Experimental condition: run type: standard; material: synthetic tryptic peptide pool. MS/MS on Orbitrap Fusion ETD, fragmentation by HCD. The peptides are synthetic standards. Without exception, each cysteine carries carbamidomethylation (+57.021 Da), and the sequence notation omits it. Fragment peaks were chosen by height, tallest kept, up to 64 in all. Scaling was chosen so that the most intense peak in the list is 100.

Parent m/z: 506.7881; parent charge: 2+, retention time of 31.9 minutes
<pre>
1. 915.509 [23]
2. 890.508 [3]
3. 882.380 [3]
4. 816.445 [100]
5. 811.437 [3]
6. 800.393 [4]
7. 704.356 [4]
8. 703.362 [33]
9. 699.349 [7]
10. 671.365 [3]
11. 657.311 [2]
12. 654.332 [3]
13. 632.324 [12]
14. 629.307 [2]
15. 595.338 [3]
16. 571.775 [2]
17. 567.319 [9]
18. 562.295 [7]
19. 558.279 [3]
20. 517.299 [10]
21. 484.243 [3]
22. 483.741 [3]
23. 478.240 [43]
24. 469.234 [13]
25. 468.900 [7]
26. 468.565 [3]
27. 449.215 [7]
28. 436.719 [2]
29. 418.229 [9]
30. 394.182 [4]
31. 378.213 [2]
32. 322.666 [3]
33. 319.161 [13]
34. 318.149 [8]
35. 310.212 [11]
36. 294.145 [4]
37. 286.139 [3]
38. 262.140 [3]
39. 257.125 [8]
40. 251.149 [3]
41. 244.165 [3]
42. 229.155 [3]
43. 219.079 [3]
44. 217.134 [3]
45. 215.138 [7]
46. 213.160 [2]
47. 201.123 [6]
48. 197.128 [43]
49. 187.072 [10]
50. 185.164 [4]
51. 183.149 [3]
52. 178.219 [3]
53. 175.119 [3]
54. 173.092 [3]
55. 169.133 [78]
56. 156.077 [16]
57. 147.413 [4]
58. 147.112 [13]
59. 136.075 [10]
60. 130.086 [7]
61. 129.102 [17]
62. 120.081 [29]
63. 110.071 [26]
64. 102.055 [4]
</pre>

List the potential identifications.
PVLADVVGDK
Confidence: 99%

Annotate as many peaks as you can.
129.102 -> y1-H2O; 130.086 -> y1-NH3; 147.112 -> y1; 169.133 -> a2; 185.164 -> VL-CO internal; 187.072 -> AD internal; 197.128 -> b2; 213.160 -> VL internal; 262.140 -> y2; 286.139 -> ADV internal; 310.212 -> b3; 319.161 -> y3; 418.229 -> y4; 517.299 -> y5; 595.338 -> b6; 632.324 -> y6; 703.362 -> y7; 704.356 -> y7 isotope; 816.445 -> y8; 915.509 -> y9

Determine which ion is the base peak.
m/z 816.445 corresponds to y8, i.e. the last 8 residues (LADVVGDK), charge 1+.